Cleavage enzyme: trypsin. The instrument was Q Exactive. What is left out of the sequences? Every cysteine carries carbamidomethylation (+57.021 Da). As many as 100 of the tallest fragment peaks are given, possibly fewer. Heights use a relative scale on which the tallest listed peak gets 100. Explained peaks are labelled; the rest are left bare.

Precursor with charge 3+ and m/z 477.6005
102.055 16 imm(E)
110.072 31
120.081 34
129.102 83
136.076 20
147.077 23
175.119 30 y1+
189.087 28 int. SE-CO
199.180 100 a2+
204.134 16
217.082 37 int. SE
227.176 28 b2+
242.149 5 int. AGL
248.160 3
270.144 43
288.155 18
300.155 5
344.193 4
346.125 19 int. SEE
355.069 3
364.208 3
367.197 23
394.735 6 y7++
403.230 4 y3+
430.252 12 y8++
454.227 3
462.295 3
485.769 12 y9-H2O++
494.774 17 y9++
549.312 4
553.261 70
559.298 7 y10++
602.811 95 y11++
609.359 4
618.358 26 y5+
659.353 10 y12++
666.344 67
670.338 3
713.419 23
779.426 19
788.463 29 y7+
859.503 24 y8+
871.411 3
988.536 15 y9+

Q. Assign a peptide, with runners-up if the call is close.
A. IISEEAGLSKIDR
Match probability: 99%
Alternatives: n/a